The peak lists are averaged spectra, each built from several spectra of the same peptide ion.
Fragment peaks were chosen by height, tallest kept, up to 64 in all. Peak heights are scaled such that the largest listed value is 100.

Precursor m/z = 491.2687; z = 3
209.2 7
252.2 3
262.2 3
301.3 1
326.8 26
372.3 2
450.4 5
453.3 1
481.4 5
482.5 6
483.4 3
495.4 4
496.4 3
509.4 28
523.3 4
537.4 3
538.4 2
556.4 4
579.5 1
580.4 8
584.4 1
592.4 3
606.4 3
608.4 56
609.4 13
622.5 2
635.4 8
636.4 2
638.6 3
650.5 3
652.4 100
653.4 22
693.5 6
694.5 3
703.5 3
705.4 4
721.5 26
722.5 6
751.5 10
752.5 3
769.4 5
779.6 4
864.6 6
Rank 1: HAAASAVLVPGWHR
Conf.: 0.90
Not ruled out: none found
PTMs: none; Formula: C67H102N22O16; Explained intensity: 84%; Bond coverage: 5 of 13
Annotated peaks: 652.4 y5 | 326.8 y5 2+ | 751.5 y6 | 864.6 y7 | 482.5 y8 2+ | 209.2 b2 | 509.4 b6 | 608.4 b7 | 721.5 b8 | 537.4 y4-H2O | 635.4 y5-NH3 | 262.2 b3-H2O | 703.5 b8-H2O | 450.4 b10-H2O 2+ | 252.2 a3 | 580.4 a7 or b12 2+ | 609.4 b7 iso1 | 636.4 y5-NH3 iso1 | 653.4 y5 iso1 | 722.5 b8 iso1 | 752.5 y6 iso1

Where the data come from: The sample was obtained from Zea mays. Peptides were fragmented with HCD. Fragment m/z values are accurate only to about 0.5.